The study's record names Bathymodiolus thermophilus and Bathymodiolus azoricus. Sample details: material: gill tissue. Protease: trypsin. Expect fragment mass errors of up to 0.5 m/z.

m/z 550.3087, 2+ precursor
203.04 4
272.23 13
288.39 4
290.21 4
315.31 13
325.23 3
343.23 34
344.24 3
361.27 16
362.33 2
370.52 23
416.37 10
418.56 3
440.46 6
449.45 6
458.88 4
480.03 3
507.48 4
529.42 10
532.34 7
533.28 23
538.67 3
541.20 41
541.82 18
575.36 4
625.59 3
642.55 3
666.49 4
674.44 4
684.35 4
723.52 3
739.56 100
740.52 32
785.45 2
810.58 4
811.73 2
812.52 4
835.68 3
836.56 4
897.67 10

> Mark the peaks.
y2 +LR = 288.39, y3 +Q = 416.37, y4 +I = 529.42, y5 +I = 642.55, y6 +P = 739.56, y6^2 = 370.52, y7 +A = 810.58, y8 +S = 897.67, y8^2 = 449.45, b2 +SD = 203.04, b3 +S = 290.21, b4 +A = 361.27, b7 +PII = 684.35, b8 +Q = 812.52, b3-H2O = 272.23, b4-H2O = 343.23, b7-H2O = 666.49, parent-H2O^2 = 541.20, b4 13C = 362.33, y6 13C = 740.52, y7 13C = 811.73

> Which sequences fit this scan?
SDSAPIIQLR (confident, 99%)

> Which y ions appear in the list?
y2, y3, y4, y5, y6, y7 and y8.

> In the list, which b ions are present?
b2, b3, b4, b7 and b8.

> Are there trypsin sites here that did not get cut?
None were missed.